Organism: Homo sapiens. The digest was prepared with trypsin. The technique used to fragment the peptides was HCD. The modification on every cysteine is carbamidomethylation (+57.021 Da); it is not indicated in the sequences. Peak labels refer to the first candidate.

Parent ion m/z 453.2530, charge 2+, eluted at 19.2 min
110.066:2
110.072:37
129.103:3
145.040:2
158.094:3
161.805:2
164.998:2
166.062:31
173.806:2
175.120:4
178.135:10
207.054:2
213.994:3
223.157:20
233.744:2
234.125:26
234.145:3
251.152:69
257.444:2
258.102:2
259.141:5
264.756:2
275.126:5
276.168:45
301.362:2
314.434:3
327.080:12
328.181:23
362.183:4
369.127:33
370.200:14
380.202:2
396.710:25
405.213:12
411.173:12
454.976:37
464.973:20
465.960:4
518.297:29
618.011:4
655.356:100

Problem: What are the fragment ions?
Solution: 175.120 y1 +R; 276.168 y2 +T; 405.213 y3 +E; 518.297 y4 +L; 655.356 y5 +H; 328.181 y5^2; 396.710 y6^2 +H; 251.152 b2 +IH; 158.094 y1-NH3; 259.141 y2-NH3; 370.200 b3-H2O; 223.157 a2; 275.126 int HH; 110.072 imm(H)

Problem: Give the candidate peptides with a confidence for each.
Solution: IHHLETR, secure